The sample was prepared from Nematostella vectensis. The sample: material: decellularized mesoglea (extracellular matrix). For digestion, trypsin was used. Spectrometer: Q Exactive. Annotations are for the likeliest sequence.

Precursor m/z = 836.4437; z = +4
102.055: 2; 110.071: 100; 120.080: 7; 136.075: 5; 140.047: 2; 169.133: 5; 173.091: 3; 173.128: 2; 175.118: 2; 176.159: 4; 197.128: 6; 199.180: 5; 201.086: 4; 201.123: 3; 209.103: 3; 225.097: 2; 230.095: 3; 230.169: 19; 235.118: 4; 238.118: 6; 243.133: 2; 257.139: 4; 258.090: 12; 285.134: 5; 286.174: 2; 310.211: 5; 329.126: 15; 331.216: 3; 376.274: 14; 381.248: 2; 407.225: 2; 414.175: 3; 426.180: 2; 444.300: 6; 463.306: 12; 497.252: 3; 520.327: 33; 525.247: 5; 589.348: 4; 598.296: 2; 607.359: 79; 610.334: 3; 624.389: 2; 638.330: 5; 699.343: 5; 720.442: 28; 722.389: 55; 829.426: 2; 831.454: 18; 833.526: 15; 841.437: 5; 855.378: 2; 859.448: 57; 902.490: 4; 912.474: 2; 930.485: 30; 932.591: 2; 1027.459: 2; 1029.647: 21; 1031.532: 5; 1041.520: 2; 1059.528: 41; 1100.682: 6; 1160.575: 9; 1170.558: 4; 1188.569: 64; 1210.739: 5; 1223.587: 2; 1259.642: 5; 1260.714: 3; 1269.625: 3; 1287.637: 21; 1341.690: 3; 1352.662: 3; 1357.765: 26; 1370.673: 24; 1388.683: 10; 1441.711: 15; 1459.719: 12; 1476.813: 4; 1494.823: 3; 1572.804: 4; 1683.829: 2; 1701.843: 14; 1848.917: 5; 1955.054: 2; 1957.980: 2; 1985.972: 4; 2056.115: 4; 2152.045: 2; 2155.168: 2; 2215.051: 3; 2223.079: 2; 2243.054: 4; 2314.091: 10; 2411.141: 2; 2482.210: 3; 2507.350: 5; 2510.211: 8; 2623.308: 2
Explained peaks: y1 +K[TMT6plex] (376.274), y2 +S (463.306), y3 +G (520.327), y5 +IS (720.442), y6 +L (833.526), y7 +V (932.591), y8 +P (1029.647), y9 +A (1100.682), y10 +C[Carbamidomethyl] (1260.714), y11 +P (1357.765), y12 +H (1494.823), y16 (1955.054), y17 +T (2056.115), y18 +V (2155.168), b1 +[TMT6plex]-T (331.216), b2 +L (444.300), b3 +Y (607.359), b4 +D (722.389), b5 +H (859.448), b6 +A (930.485), b7 +E (1059.528), b8 +E (1188.569), b9 +V (1287.637), b10 +T (1388.683), b11 +A (1459.719), b12 +L (1572.804), b13 +E (1701.843), b14 +F (1848.917), b15 +H (1985.972), b17 +PC[Carbamidomethyl] (2243.054), b18 +A (2314.091), b19 +P (2411.141), b20 +V (2510.211), b21 +L (2623.308), y12-H2O (1476.813), b3-H2O (589.348), b5-H2O (841.437), b6-H2O (912.474), b7-H2O (1041.520), b8-H2O (1170.558), b9-H2O (1269.625), b10-H2O (1370.673), b11-H2O (1441.711), b13-H2O (1683.829), a5 (831.454), a6 (902.490), a7 (1031.532), a8 (1160.575), a9 (1259.642), a15 (1957.980), a17 (2215.051), a20 (2482.210), int PV-CO (169.133), int TA (173.091), int VT-CO (173.128), int PV (197.128), int AE (201.086), int VT (201.123), int HA (209.103), int PC[Carbamidomethyl]-CO (230.095), int HP (235.118), int LE (243.133), int FH-CO (257.139), int PC[Carbamidomethyl] (258.090), int FH (285.134), int TAL (286.174), int PVL (310.211), int PC[Carbamidomethyl]A (329.126), int APVL (381.248), int EFH (414.175), int PC[Carbamidomethyl]AP (426.180), int PC[Carbamidomethyl]APV (525.247), int PC[Carbamidomethyl]APVL (638.330), imm E (102.055), imm H (110.071), imm F (120.080), imm Y (136.075), whole tag (230.169)
Candidates, best first:
1) [TMT6plex]-TLYDHAEEVTALEFHPC[Carbamidomethyl]APVLISGSK[TMT6plex], 99%
Modifications: a TMT 6/10/11-plex tag on the N-terminus, carbamidomethylation on C17 and a TMT 6/10/11-plex tag on K26
Elemental formula: C145[13C]8H238N34[15N]2O45S
Precursor error: +2.6 ppm
Bond coverage: 24 of 25
Species: Nematostella vectensis
Residues the ladder does not order: I22-S23